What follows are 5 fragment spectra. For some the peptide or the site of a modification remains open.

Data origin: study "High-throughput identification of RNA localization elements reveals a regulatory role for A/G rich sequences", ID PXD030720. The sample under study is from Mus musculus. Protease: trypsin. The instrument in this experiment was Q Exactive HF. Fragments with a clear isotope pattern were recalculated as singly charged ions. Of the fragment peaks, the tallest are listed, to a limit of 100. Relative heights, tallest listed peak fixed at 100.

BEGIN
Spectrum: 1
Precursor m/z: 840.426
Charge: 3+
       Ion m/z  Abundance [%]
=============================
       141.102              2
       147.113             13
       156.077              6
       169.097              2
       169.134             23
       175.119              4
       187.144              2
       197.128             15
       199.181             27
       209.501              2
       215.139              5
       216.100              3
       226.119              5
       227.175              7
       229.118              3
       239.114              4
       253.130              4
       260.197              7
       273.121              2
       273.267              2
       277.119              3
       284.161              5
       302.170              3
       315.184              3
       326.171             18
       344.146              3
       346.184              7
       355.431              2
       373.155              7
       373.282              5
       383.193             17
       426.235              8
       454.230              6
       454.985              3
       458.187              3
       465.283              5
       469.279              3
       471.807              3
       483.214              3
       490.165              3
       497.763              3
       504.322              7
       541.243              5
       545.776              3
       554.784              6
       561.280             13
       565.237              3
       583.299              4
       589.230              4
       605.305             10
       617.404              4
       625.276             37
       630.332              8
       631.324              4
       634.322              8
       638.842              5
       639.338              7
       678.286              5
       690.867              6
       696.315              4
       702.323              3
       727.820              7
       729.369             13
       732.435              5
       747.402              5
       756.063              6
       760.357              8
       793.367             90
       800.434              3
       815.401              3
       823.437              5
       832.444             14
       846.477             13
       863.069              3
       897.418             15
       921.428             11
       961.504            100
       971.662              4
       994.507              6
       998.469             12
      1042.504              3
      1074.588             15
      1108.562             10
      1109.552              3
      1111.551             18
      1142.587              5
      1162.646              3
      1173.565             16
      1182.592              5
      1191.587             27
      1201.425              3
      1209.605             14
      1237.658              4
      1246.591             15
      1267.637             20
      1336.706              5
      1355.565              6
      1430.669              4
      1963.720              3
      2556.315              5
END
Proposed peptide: ILGGQLMSVSSSLPVEGAPAPQM(+15.99)PH
Conf.: 90%
Protein: 3'-5' exoribonuclease 1 (Eri1, Q7TMF2)
Residues whose order the peaks leave open: G3-Q5, L6-S8, V9-L13, P14-E16, G17-A18, P21-M23
Matched peaks:
156.077	y1
199.181	a2
226.119	GAP internal
227.175	b2
253.130	y2
326.171	PVE internal
373.155	PQM(+15.99) internal
383.193	PVEG internal
454.230	PVEGA internal
469.279	b5
541.243	PAPQM(+15.99) internal
561.280	y5-CH4SO
625.276	y5
696.315	y6
729.369	y7-CH4SO
793.367	y7
800.434	b8
921.428	y9
1142.587	b12-H2O
1182.592	y12-CH4SO
1246.591	y12

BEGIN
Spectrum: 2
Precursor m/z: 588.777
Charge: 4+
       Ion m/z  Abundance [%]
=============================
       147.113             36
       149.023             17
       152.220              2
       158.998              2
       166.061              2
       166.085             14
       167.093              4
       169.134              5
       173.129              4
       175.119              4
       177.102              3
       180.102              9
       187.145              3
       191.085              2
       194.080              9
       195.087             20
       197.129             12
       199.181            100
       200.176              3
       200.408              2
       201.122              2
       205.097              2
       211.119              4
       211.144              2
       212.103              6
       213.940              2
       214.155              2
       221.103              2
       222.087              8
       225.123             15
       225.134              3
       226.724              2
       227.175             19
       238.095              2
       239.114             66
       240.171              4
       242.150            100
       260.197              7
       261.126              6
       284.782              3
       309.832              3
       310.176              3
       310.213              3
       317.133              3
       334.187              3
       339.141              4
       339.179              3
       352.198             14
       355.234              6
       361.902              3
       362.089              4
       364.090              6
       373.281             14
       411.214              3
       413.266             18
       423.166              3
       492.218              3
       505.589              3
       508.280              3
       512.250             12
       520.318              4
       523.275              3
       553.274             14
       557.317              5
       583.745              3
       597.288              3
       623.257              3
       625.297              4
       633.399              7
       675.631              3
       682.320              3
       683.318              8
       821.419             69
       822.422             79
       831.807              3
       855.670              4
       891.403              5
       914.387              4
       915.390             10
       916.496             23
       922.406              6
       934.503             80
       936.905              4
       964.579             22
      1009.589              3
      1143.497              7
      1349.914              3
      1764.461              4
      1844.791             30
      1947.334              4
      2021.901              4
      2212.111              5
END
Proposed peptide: IITHPNFNGNTLDNDIM(+15.99)LIK with an iron(III) ion in place of three protons (+52.911 Da) (unlocalised)
Conf.: 40%
Competing matches: something else 60%
Matched peaks:
147.113	y1
187.145	y3(2+)
199.181	a2
227.175	b2
260.197	y2
310.213	b3-H2O
334.187	ITH-H2O internal
352.198	ITH internal
373.281	y3
520.318	y4
633.399	y5
675.631	y17(3+)
915.390	y7
1143.497	y9

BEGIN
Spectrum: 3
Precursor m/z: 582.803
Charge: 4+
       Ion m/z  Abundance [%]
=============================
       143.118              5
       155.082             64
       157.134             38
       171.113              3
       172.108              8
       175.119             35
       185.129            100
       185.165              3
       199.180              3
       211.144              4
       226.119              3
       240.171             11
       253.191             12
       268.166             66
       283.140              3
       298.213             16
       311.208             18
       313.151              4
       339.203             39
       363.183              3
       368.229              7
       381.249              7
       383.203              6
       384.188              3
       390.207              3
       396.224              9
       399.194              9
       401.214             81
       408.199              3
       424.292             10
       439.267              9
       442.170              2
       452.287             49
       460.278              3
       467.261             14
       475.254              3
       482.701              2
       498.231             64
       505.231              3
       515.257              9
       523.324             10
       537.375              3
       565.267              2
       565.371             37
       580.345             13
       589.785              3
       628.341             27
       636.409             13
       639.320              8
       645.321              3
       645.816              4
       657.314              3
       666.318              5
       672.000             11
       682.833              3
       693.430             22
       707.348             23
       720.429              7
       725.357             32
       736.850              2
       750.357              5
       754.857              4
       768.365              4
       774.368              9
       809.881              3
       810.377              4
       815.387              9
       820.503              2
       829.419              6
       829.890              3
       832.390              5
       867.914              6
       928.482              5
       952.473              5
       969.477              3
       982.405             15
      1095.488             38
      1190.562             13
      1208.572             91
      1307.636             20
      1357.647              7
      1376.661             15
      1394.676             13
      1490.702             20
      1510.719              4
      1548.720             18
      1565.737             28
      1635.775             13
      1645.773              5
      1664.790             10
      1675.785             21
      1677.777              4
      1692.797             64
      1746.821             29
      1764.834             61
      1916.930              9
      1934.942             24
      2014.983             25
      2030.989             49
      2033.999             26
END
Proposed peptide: unidentified

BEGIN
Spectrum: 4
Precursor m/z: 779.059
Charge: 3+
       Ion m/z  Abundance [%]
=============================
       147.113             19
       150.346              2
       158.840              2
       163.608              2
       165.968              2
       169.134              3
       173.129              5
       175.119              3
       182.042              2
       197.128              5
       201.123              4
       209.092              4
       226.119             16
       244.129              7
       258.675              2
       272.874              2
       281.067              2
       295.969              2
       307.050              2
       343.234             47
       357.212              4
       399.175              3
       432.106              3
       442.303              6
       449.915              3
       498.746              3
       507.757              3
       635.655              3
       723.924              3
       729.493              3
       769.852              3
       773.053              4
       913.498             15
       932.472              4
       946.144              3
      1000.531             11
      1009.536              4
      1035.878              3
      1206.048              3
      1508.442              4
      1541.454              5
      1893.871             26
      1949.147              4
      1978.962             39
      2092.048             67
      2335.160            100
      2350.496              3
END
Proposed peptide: DKLDGNELDLSLSDLNEVPVK with a sodium ion in place of a proton (+21.982 Da) (unlocalised)
Conf.: 40%
Competing matches: something else 60%
Matched peaks:
147.113	y1
163.608	y3-NH3(2+)
169.134	VP-CO internal
173.129	LS-CO internal
197.128	VP internal
201.123	LS internal
226.119	b2-H2O
244.129	b2
343.234	y3
357.212	b3
442.303	y4
773.053	p-H2O(3+)
913.498	y8
932.472	y17(2+)
1000.531	y9
1893.871	b17
1978.962	y18
2092.048	y19
2335.160	p

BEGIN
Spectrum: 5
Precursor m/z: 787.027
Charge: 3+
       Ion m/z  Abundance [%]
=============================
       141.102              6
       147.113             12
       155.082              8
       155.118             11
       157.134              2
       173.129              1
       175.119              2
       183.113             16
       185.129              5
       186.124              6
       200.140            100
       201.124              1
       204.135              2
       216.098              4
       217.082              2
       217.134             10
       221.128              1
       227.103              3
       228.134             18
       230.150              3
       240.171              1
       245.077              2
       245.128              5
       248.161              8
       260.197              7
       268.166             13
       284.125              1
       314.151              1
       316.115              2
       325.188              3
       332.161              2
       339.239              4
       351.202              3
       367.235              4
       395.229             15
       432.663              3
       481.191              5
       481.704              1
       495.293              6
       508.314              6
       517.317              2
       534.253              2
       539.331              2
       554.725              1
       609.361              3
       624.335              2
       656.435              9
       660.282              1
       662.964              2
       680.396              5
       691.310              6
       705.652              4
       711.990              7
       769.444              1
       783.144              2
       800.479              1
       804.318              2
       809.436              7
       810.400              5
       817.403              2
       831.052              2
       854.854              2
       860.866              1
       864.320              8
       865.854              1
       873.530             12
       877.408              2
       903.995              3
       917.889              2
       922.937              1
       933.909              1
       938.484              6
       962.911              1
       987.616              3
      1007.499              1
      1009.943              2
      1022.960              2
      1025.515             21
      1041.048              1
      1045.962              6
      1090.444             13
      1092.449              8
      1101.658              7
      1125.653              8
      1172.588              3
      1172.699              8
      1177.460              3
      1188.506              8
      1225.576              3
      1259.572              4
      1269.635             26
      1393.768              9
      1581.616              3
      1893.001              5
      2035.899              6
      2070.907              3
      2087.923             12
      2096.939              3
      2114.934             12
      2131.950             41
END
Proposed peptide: NLPGLVQEGEPFSEEATLFTK, carrying an iron(III) ion in place of three protons (+52.911 Da) at an undetermined site
Conf.: 90%
Protein: Staphylococcal nuclease domain-containing protein 1 (Snd1, Q78PY7)
Matched peaks:
147.113	y1
155.082	PG internal
200.140	a2
217.082	SE internal
217.134	PF-CO internal
227.103	EP internal
228.134	b2
230.150	y2-H2O
245.128	PF internal
248.161	y2
268.166	LPG internal
284.125	GEP internal
314.151	PFS-H2O internal
325.188	b3
332.161	PFS internal
367.235	PGLV internal
395.229	y3
495.293	b5
508.314	y4
609.361	y5
680.396	y6
809.436	y7
938.484	y8
1007.499	y9-H2O
1025.515	y9
1090.444	b10
1172.588	y10
1269.635	y11
2131.950	y19